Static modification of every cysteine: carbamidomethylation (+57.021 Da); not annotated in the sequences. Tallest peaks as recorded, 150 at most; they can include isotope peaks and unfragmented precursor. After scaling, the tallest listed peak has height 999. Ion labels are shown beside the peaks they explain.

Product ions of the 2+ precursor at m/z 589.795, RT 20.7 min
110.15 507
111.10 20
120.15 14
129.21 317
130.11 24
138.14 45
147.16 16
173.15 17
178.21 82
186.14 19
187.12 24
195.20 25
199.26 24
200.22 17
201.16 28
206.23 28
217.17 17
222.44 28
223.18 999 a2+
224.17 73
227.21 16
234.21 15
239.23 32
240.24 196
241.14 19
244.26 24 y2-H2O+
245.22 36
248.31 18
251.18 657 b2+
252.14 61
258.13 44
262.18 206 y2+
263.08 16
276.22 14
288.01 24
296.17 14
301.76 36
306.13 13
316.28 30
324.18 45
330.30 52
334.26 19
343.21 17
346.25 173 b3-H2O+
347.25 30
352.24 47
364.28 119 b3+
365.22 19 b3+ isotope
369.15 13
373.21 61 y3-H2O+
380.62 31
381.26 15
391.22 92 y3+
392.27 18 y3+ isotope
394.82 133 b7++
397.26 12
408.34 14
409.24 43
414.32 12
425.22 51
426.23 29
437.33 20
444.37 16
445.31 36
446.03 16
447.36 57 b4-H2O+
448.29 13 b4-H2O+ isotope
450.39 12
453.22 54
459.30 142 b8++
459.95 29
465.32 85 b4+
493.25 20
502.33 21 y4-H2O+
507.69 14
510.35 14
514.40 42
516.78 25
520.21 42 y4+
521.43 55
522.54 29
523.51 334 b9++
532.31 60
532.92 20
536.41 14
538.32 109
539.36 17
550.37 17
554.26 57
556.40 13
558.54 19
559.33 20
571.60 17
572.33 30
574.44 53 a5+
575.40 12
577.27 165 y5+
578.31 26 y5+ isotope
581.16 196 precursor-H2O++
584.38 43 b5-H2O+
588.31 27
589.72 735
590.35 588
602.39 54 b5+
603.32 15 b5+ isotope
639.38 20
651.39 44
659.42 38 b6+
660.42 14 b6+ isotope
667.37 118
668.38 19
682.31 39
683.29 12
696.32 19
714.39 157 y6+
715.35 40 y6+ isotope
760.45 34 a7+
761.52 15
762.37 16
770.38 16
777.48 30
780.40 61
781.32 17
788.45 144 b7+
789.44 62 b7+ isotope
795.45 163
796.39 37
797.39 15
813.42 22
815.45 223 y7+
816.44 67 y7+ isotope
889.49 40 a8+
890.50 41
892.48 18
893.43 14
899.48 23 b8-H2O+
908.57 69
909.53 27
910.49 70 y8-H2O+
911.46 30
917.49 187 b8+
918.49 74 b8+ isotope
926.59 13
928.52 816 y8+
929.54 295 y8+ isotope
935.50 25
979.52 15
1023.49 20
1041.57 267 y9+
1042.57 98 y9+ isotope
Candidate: HIITHGEEKD
Match confidence: 99%
Competing matches: none in contention
Elemental formula: C50H79N15O18; Theoretical neutral mass: 1177.5728 Da; Explained intensity: 54%; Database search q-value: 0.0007; Organism: Homo sapiens

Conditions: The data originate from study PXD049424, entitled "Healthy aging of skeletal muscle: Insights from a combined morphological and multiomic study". Taxonomy: Homo sapiens. The sample: material: skeletal muscle biopsy; clinical group: healthy (no neuromuscular disorder); extract: whole tissue protein lysate, tryptic digest. Proteolysis was carried out with trypsin. Run on Orbitrap Fusion Lumos, fragmented with HCD. Fragments were measured at unit resolution, so match them within 0.5 m/z.